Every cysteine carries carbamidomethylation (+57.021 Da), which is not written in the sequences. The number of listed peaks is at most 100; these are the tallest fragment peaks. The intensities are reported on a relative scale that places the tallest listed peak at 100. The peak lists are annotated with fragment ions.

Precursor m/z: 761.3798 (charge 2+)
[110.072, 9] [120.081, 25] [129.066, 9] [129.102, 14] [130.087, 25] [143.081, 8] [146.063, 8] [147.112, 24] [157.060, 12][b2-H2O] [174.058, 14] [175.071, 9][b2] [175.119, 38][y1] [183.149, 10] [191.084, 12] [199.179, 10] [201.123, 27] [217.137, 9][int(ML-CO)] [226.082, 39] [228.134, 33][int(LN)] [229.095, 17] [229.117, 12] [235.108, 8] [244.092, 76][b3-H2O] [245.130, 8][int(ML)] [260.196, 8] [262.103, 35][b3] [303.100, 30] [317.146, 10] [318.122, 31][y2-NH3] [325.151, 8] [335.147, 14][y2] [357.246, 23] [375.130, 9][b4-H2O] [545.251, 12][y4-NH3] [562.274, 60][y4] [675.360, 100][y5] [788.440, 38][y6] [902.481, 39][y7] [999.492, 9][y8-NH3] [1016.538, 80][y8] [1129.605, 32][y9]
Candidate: SSSMLNNIINLCR (0.99)
Formula: C61H108N20O21S2; Calculated mass: 1520.7439 Da; Bond coverage: 10 of 12; Species: Homo sapiens; Cleavage: one end was not made by the enzyme

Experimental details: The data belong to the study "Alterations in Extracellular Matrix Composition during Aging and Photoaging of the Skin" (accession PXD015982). Sample species: Homo sapiens. The sample: material: skin, forearm (sun-exposed). Proteolytic enzyme: trypsin. Spectra were acquired on LTQ Orbitrap Velos.